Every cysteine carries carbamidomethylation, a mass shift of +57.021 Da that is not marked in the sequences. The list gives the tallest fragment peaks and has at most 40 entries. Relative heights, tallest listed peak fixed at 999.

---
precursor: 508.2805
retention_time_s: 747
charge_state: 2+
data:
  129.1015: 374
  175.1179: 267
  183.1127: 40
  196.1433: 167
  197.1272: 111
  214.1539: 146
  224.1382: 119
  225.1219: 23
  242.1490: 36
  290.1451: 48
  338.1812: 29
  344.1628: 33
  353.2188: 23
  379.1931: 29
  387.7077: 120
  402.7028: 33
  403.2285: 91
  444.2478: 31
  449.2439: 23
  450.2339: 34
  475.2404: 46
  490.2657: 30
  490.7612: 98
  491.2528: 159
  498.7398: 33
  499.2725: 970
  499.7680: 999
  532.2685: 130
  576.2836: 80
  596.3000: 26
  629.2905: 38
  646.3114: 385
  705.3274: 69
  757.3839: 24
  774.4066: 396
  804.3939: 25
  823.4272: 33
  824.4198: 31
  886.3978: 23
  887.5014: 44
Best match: QLKNELDR (99%)
PTMs: none
Molecular formula: C42H74N14O15
Error: +0.6 ppm
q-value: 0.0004
Species: Caenorhabditis elegans
Precursor neutral mass: 1014.546 Da
Order not fixed by the main ion series: none
Peaks accounted for: prec-NH3²⁺ = 499.7680; prec-H2O²⁺ = 499.2725; y6 = 774.4066; y5 = 646.3114; y1 = 175.1179; a2 = 214.1539; y4 = 532.2685; y6²⁺ = 387.7077; b2-H2O = 224.1382; y3 = 403.2285; y2 = 290.1451; y7 = 887.5014; y5-NH3 = 629.2905; b2 = 242.1490; b7-H2O = 823.4272; y7²⁺ = 444.2478; b7-NH3 = 824.4198; y6-NH3²⁺ = 379.1931; b5-NH3 = 596.3000; y6-NH3 = 757.3839; b3-NH3 = 353.2188; b2-NH3 = 225.1219

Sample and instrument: The analysed material came from Caenorhabditis elegans. Recorded for this sample: material: embryos; treatment: heat stress (26 °C); extract: GFP-Trap immunoprecipitation. The proteins underwent trypsin digestion. The instrument was Orbitrap Exploris 480, and the fragmentation method was HCD.